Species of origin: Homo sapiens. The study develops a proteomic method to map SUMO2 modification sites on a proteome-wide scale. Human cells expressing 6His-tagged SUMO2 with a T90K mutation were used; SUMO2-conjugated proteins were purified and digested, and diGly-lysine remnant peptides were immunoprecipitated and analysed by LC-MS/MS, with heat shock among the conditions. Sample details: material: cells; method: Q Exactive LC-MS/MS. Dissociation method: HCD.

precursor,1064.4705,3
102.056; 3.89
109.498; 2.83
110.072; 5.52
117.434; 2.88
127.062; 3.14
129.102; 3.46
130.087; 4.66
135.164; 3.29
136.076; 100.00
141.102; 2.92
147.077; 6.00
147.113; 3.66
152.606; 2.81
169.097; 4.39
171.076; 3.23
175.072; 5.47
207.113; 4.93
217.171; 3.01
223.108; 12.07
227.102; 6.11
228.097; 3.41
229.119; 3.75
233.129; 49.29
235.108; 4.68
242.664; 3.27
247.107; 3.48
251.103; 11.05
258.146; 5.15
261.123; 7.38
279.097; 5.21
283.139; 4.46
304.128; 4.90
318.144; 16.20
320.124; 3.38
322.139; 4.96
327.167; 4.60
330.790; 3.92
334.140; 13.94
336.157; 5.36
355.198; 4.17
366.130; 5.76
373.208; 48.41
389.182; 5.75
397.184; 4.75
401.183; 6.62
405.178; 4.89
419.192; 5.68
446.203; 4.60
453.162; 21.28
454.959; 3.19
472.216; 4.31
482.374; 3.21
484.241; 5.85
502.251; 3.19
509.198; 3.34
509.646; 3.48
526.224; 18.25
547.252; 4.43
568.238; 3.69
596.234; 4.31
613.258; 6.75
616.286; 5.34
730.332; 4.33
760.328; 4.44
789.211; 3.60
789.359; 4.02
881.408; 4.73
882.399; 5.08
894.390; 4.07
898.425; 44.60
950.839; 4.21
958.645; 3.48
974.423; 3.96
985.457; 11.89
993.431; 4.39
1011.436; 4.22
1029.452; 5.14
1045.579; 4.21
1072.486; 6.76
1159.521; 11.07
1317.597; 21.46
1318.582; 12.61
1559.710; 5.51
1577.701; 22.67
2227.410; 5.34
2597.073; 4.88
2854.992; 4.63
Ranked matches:
#1 SSYDLGYTAAYTSYAPYGTSSSPANNEPEK, 99%
PTMs: none | Elemental formula: C140H199N33O53 | Calculated mass: 3190.3891 Da | Mass error: +0.2 ppm | Explained intensity: 77% | Protein match: Homeobox protein DLX-2 (DLX2, Q07687) | Observed mass: 3190.390 Da
Peak assignments: immonium E at 102.06, y1-H2O at 129.10, y1-NH3 at 130.09, immonium Y at 136.08, internal-AP-CO at 141.10, a2 at 147.08, y1 at 147.11, internal-AP at 169.10, b2 at 175.07, internal-AY-CO at 207.11, internal-SY-CO at 223.11, internal-EP at 227.10, internal-DL at 229.12, internal-PY-CO at 233.13, internal-AY at 235.11, internal-SY at 251.10, y2-H2O at 258.15, internal-PY at 261.12, internal-YD at 279.10, internal-PAN at 283.14, internal-GYT-H2O at 304.13, internal-PYG at 318.14, b3-H2O at 320.12, internal-GYT at 322.14, internal-YTA at 336.16, y3-H2O at 355.20, internal-SYD at 366.13, y3 at 373.21, internal-APYG at 389.18, internal-PANN at 397.18, y7^2+ at 401.18, internal-SYAP at 419.19, b4 at 453.16, y4-H2O at 484.24, y4 at 502.25, internal-PANNE at 526.22, y5 at 616.29, y6 at 730.33, y15^2+ at 789.36, y8-NH3 at 881.41, y8 at 898.43, y9 at 985.46, b10-H2O at 1011.44, b10 at 1029.45, y10 at 1072.49, y11 at 1159.52, y13 at 1317.60, y15-H2O at 1559.71, y15 at 1577.70